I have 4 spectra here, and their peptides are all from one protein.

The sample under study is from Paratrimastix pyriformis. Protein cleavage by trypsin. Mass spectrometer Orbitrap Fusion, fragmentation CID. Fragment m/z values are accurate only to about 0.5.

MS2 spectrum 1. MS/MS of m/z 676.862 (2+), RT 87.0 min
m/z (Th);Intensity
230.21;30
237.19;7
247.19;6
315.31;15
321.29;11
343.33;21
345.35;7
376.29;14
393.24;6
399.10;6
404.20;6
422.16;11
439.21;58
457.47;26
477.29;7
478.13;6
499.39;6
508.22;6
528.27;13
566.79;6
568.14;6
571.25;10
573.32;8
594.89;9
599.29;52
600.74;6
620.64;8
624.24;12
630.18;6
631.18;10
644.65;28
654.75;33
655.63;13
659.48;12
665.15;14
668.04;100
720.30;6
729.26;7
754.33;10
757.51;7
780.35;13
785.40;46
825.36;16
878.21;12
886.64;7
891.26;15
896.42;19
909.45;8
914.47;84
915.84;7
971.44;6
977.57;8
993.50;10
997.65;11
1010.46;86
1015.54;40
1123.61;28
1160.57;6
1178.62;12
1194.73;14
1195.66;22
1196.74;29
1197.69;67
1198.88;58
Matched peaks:
* 439.21 = y3 +TYR
* 568.14 = y4 +E
* 754.33 = y5 +W
* 825.36 = y6 +A
* 896.42 = y7 +A
* 1010.46 = y8 +N
* 343.33 = b1 +(tmt)-I
* 528.27 = b3 +NA
* 599.29 = b4 +A
* 785.40 = b5 +W
* 914.47 = b6 +E
* 1015.54 = b7 +T
* 1178.62 = b8 +Y
* 422.16 = y3-NH3
* 404.20 = y6-H2O++
* 993.50 = y8-NH3
* 1160.57 = b8-H2O
* 315.31 = a1
* 757.51 = a5
* 668.04 = p-H2O++
Peptide: (tmt)-INAAWETYR 99%

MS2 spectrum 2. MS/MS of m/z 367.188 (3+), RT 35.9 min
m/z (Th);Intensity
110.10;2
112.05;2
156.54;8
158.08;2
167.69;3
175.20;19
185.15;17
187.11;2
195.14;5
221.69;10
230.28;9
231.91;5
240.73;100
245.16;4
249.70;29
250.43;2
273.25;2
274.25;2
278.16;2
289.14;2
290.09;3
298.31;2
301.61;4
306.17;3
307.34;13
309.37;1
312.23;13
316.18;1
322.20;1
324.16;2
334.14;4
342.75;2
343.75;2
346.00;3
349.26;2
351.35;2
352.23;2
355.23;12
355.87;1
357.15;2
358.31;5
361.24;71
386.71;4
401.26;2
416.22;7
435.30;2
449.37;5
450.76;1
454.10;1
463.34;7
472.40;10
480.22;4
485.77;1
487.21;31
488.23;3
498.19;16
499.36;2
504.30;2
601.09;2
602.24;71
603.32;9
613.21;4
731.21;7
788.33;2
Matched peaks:
* 175.20 = y1 +R
* 312.23 = y2 +H
* 156.54 = y2++
* 185.15 = y3++ +G
* 498.19 = y4 +E
* 249.70 = y4++
* 613.21 = y5 +D
* 307.34 = y5++
* 416.22 = b1 +(tmt)-W
* 487.21 = b2 +A
* 602.24 = b3 +D
* 731.21 = b4 +E
* 788.33 = b5 +G
* 463.34 = b6++ +H
* 480.22 = y4-H2O
* 240.73 = y4-H2O++
* 357.15 = b4-H2O++
* 361.24 = p-H2O+++
* 110.10 = imm H
* 488.23 = b2 isotope
* 499.36 = y4 isotope
* 603.32 = b3 isotope
Peptide: (tmt)-WADEGHR 99%

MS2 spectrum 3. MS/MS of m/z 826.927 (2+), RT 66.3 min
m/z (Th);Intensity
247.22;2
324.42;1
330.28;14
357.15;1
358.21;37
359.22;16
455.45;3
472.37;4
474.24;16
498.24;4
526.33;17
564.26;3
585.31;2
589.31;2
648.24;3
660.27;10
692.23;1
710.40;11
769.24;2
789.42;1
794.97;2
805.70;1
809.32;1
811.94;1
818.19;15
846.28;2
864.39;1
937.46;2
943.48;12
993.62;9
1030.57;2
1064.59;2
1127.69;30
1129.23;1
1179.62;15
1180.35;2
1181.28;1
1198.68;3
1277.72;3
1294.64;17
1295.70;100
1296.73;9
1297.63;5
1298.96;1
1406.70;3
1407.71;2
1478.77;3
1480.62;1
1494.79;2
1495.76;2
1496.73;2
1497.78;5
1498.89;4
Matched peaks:
* 359.22 = y3 +LAR
* 474.24 = y4 +D
* 589.31 = y5 +D
* 660.27 = y6 +A
* 943.48 = y9 +PGE
* 472.37 = y9++
* 1127.69 = y11 +PS
* 564.26 = y11++
* 1198.68 = y12 +A
* 1295.70 = y13 +P
* 648.24 = y13++
* 358.21 = b1 +(tmt)-Q
* 455.45 = b2 +P
* 526.33 = b3 +A
* 710.40 = b5 +PS
* 993.62 = b8 +PGE
* 1064.59 = b9 +A
* 1179.62 = b10 +D
* 1294.64 = b11 +D
* 1407.71 = b12 +L
* 1478.77 = b13 +A
* 330.28 = a1
* 498.24 = a3
* 818.19 = p-H2O++
* 1296.73 = y13 isotope
Peptide: (tmt)-QPAPSPGEADDLAR 99%

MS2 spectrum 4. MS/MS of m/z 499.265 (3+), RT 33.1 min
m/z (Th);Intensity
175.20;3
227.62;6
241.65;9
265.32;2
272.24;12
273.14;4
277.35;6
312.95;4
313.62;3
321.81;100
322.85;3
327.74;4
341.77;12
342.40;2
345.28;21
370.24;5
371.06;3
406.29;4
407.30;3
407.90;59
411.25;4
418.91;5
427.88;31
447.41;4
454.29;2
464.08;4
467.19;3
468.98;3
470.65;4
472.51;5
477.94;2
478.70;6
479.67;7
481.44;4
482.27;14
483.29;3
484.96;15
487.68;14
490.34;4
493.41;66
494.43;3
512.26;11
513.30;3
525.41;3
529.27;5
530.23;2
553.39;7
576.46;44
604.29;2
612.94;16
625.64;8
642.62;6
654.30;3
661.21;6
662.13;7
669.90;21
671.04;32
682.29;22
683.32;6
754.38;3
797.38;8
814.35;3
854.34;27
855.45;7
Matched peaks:
* 175.20 = y1 +R
* 272.24 = y2 +P
* 529.27 = y4 +TR
* 321.81 = y5++ +L
* 814.35 = y7 +GD
* 407.90 = y7++
* 576.46 = y10++ +HAE
* 345.28 = b1 +(tmt)-D
* 482.27 = b2 +H
* 241.65 = b2++
* 553.39 = b3 +A
* 682.29 = b4 +E
* 341.77 = b4++
* 854.34 = b6 +GD
* 427.88 = b6++
* 612.94 = b9++ +LTR
* 512.26 = y4-NH3
* 454.29 = a2
* 493.41 = p-H2O+++
* 483.29 = b2 isotope
* 513.30 = y4-NH3 isotope
* 683.32 = b4 isotope
* 855.45 = b6 isotope
Peptide: (tmt)-DHAEGDLTRPR 99%

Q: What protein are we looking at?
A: tRNA-splicing endonuclease positive effector (PAPYR_10549, A0ABQ8U5S2).